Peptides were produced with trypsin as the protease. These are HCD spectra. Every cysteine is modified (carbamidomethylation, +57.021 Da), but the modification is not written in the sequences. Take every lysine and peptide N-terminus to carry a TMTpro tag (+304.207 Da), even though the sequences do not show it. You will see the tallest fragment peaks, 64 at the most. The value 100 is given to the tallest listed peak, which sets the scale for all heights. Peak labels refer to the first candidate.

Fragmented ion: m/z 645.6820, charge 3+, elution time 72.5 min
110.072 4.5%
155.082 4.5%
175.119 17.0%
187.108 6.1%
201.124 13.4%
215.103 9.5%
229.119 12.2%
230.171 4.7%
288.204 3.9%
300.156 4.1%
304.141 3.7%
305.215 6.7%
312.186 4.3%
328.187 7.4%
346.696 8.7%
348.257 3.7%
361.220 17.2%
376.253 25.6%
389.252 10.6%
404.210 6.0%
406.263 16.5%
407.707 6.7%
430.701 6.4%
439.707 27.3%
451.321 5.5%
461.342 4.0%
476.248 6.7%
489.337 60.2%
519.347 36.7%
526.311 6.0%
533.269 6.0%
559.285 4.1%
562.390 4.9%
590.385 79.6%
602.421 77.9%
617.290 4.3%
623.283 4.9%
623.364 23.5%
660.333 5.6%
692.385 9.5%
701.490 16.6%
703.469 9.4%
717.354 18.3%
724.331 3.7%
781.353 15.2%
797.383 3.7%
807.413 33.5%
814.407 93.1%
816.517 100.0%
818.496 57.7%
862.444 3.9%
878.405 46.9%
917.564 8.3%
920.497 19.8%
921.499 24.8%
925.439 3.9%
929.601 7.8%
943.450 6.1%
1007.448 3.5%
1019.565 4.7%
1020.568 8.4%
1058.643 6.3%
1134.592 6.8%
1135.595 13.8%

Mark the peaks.
imm. H 110.07; y1 175.12; y2 288.20; internal-AID 300.16; tag ion 305.22; y5²⁺ 312.19; internal-IDV 328.19; y6-H3PO4²⁺ 346.70; y3 389.25; y7-H3PO4²⁺ 404.21; b1 406.26; b2 519.35; y4 526.31; a3 562.39; b3 590.39; y5 623.36; y6-H3PO4 692.39; b4 703.47; y7-H3PO4 807.41; b5 818.50; b6 917.56; y8-H3PO4 920.50; y9-H3PO4 1019.57; y10-H3PO4 1134.59

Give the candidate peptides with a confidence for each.
TLAIDVLDS[Phospho]PHTIR
Match probability: 0.99